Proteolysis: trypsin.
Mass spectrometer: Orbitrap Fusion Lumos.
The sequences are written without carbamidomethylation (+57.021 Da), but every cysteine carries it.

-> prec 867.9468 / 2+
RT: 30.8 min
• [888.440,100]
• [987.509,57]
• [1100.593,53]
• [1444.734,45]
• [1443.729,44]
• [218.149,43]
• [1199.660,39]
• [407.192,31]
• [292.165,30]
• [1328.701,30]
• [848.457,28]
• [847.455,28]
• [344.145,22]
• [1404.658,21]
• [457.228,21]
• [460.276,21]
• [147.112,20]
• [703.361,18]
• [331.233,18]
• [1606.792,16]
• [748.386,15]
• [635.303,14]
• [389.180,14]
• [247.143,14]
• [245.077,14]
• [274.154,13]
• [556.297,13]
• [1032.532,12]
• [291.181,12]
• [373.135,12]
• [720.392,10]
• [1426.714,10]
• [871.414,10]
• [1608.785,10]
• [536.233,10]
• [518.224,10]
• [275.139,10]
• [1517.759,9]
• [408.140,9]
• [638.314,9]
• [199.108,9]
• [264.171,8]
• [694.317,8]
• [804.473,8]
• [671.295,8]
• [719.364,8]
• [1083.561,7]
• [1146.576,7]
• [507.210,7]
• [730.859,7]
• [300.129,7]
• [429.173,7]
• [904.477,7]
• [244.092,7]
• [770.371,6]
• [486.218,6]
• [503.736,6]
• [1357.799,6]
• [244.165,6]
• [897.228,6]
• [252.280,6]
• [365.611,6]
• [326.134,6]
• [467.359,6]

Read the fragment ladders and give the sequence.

The precursor m/z of 867.9468 at charge 2+ translates to a neutral mass of 1733.879 Da.

y ladder (C-terminus first), start = water + proton (19.018):
y1 147.112: +128.094 = K
y2 218.149: +71.037 = A
y3 331.233: +113.084 = L/I
y4 460.276: +129.043 = E
y6 703.361: +243.085 = perhaps D + Q, or E + N, or G + W (order unknown)
y8 888.440: +185.079 = perhaps A + N, or G + Q (order unknown)
y9 987.509: +99.069 = V
y10 1100.593: +113.084 = L/I
y11 1199.660: +99.067 = V
y12 1328.701: +129.041 = E
y13 1443.729: +115.028 = possibly D
y14 1606.792: +163.063 = Y
How far from the last y ion to MH+? 128.09 = K

The b ions, taken from the N-terminus, build up from a proton (1.007):
b2 292.165: +291.158 = perhaps K + Y (order unknown)
b3 407.192: +115.027 = possibly D
b4 536.233: +129.041 = E
b5 635.303: +99.070 = V
b6 748.386: +113.083 = L/I
b7 847.455: +99.069 = V
b8 904.477: +57.022 = G
b9 1032.532: +128.055 = Q
b10 1146.576: +114.044 = N
b12 1404.658: +258.082 = possibly E + E
Delta mass, final b ion to full peptide (MH+ minus water): 312.22 = possibly R + R

From b 1146.576, y 460.276 and the neutral mass: 129.04 = E

Result: KY[115.027 Da]EVLVGQNEELAK, incomplete where a mass is shown. Mass does not tell L from I, so L stands for either.

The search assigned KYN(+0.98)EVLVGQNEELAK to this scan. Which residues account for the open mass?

- N(+0.98): calculated 115.027, observed 115.027
Whole peptide: calculated 1733.884 Da, measured 1733.879.

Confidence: 99%
Assigned peaks: 147.11 (y1), 218.15 (y2), 244.09 (int. NE), 245.08 (int. N(+0.98)E), 264.17 (a2), 274.15 (b2-H2O), 275.14 (b2-NH3), 292.17 (b2), 300.13 (int. GQN), 326.13 (int. N(+0.98)EV-H2O), 331.23 (y3), 344.15 (int. N(+0.98)EV), 373.14 (int. NEE), 389.18 (b3-H2O), 407.19 (b3), 408.14 (int. YN(+0.98)E), 429.17 (int. GQNE), 457.23 (int. N(+0.98)EVL), 460.28 (y4), 486.22 (int. NEEL), 507.21 (int. YN(+0.98)EV), 518.22 (b4-H2O), 536.23 (b4), 635.30 (b5), 638.31 (b11²⁺), 694.32 (b12-NH3²⁺), 703.36 (y6), 720.39 (a6), 748.39 (b6), 847.46 (b7), 848.46 (b7 13C), 871.41 (y8-NH3), 888.44 (y8), 904.48 (b8), 987.51 (y9), 1032.53 (b9), 1083.56 (y10-NH3), 1100.59 (y10), 1146.58 (b10), 1199.66 (y11), 1328.70 (y12), 1404.66 (b12), 1426.71 (y13-NH3), 1443.73 (y13), 1444.73 (y13 13C), 1606.79 (y14)